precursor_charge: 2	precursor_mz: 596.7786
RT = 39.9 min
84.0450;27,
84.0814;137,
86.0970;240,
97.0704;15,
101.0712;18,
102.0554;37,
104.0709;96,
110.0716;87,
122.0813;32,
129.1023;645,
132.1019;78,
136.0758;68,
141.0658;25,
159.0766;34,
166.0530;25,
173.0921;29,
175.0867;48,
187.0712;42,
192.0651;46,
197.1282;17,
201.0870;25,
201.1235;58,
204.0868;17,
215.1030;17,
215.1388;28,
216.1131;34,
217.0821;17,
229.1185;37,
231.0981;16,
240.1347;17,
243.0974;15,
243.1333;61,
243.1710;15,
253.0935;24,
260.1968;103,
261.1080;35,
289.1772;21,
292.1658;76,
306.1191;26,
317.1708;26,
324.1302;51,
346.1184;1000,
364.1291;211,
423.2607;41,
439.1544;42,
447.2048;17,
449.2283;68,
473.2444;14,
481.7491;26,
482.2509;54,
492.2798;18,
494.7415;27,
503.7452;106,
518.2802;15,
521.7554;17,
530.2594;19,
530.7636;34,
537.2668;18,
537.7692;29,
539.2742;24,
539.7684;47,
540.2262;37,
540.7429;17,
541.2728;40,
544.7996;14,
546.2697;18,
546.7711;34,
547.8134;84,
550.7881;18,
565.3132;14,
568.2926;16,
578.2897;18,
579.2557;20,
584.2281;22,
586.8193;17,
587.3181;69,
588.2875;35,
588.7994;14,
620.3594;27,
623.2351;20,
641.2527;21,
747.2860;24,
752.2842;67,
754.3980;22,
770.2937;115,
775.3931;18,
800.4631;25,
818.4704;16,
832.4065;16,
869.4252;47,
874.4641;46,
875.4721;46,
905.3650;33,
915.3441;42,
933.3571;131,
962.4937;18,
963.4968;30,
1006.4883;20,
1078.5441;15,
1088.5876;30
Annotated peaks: 132.1019 is y1 +L, 260.1968 is y2 +K, 423.2607 is y3 +Y, 754.3980 is y6 +TTE, 869.4252 is y7 +D, 1006.4883 is y8 +H, 503.7452 is y8++, 187.0712 is b2 +GE, 324.1302 is b3 +H, 439.1544 is b4 +D, 641.2527 is b6 +TT, 770.2937 is b7 +E, 933.3571 is b8 +Y, 243.1710 is y2-NH3, 494.7415 is y8-H2O++, 306.1191 is b3-H2O, 752.2842 is b7-H2O, 915.3441 is b8-H2O, 159.0766 is a2, 905.3650 is a8, 84.0450 is imm. E-H2O, 84.0814 is imm. K-NH3, 86.0970 is imm. L/I, 102.0554 is imm. E, 110.0716 is imm. H, 136.0758 is imm. Y
Shortlist:
1. GEHDTTEYKL (firm)
PTMs: none; Calculated mass: 1191.5408 Da; Error: +1.6 ppm; Explained intensity: 30%; Backbone bonds with an ion: 7 of 9; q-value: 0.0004; Species: Homo sapiens; Neutral mass: 1191.543 Da; Order taken from the database: G1-E2

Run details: The sample was obtained from Homo sapiens. Conditions of this sample: strain: HMy2.C1R transfected with HLA-B*40:02; material: B lymphoblastoid cells; extract: HLA class I-bound peptides (W6/32 immunoaffinity, acid elution). A protease was not used on the sample before the peptides were measured. MS instrument: Q Exactive | fragmentation: HCD.